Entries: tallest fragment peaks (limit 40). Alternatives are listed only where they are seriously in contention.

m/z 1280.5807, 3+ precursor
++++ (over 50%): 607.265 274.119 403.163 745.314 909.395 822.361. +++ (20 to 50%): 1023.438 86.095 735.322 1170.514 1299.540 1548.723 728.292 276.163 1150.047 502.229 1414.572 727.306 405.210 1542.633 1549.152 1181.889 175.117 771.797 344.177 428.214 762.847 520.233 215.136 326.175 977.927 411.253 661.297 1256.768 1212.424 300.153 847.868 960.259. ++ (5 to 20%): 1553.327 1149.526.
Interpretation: SWEVNEPEELETVLETLEGIQDEFNSSQSDETR
Reliability: 99%
Modifications: none
Molecular formula: C162H247N41O67
Theoretical neutral mass: 3838.7181 Da
Error: +0.6 ppm
Explained intensity: 72%
Backbone bonds with an ion: 19 of 32
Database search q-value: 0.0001
Organism: Haloferax mediterranei
Order not fixed by the main ion series: S1-W2, N5-E6, P7-V13, L14-T16, L17-I20
Annotated peaks: 607.265 y5; 274.119 b2; 403.163 b3; 745.314 b6; 909.395 y8; 822.361 y7; 1023.438 y9; 86.095 imm L/I; 735.322 y6; 1170.514 y10; 1299.540 y11; 728.292 b6-NH3; 276.163 y2; 502.229 b4; 1414.572 y12; 727.306 b6-H2O; 405.210 y3; 1542.633 y13; 175.117 y1; 428.214 EGIQ internal; 520.233 y4; 977.927 y17(2+); 300.153 LEG internal; 847.868 y15-H2O(2+); 1149.526 y20(2+)

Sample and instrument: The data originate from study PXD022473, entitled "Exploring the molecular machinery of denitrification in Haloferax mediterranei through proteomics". Sample organism: Haloferax mediterranei ATCC 33500. Proteins were proteolysed with trypsin. Note that fragmentation was by CID.